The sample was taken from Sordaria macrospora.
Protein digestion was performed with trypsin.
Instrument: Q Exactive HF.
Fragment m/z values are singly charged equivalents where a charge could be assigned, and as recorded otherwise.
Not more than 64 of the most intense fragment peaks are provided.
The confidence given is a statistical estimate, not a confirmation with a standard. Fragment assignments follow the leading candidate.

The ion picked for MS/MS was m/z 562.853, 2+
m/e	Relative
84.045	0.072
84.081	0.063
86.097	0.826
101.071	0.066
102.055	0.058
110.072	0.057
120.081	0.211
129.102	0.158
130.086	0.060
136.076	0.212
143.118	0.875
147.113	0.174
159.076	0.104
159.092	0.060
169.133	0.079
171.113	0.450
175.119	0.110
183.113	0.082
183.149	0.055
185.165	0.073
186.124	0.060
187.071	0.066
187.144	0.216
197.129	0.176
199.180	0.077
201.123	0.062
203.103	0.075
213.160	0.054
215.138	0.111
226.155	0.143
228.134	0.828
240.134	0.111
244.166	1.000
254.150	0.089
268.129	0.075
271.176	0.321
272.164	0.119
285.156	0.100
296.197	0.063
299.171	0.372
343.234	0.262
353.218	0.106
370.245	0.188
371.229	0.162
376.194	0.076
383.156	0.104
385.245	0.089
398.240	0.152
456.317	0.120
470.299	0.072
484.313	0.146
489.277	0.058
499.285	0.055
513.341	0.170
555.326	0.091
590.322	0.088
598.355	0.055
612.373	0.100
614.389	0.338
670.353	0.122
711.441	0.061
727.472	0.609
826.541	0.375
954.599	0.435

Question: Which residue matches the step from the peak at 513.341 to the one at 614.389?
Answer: Observed difference: 101.048. Matching residue: threonine (T). Residue mass: 101.048.

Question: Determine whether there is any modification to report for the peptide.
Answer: None.

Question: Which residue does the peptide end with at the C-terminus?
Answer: Lysine, i.e. K.

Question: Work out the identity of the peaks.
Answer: 147.113 is y1, 244.166 is y2, 343.234 is y3, 456.317 is y4, 513.341 is y5, 614.389 is y6, 727.472 is y7, 826.541 is y8, 954.599 is y10, 171.113 is b2, 228.134 is b3, 299.171 is b4, 398.240 is b5, 612.373 is b7, 129.102 is y1-H2O, 130.086 is y1-NH3, 226.155 is y2-H2O, 143.118 is a2, 271.176 is a4, 370.245 is a5, 159.076 is TG internal, 169.133 is VP-CO internal, 185.165 is VL-CO internal, 187.144 is LT-CO internal, 197.129 is VP internal, 213.160 is VL internal, 215.138 is LT internal, 371.229 is VLTG internal, 385.245 is AVLT internal, 84.081 is immonium K-NH3, 86.097 is immonium L/I

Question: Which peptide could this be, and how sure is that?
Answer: GLGAVLTGIVPK (near certain)

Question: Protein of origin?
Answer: Succinate-fumarate transporter (SMACR_08829, A0A8S8ZHU6), residues 78 to 89.

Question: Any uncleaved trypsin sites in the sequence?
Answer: None were missed.

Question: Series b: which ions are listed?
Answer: b2, b3, b4, b5 and b7.